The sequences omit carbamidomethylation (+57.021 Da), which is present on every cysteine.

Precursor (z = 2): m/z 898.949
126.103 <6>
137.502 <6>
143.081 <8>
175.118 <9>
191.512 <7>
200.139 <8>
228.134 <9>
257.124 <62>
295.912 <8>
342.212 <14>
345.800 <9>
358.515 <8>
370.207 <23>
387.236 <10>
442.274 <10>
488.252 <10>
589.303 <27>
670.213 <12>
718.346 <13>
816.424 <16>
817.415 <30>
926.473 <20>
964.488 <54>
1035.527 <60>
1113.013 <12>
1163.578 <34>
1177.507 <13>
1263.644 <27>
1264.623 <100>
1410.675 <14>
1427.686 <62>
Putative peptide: AANLYTQAFVQ[Deamidated]NTQAR (95%)
Modified residues: deamidation on Q11
Chemical formula: C78H121N23O26
Monoisotopic mass: 1795.8853 Da
Explained intensity: 73%
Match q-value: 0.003
Order not fixed by the main ion series: N12-A15
Annotation: 1264.623 is y11, 1427.686 is y12, 257.124 is b3, 1035.527 is y9, 964.488 is y8, 1163.578 is y10, 817.415 is y7, 589.303 is y5, 370.207 is b4, 342.212 is a4, 718.346 is y6, 228.134 is NL internal, 175.118 is y1, 143.081 is b2, 200.139 is NL-CO internal

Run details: The sample: organism: bacterioplankton community (unclassified bacteria); material: seawater, 0.2-3 µm filter fraction (free-living bacteria); setting: coastal North Sea, 1 m depth, spring phytoplankton bloom; time: sampling day 7; time of day: 9 pm (late); fraction: gel slice 20. Proteolytic enzyme: trypsin. The instrument was Q Exactive, and the fragmentation method was HCD.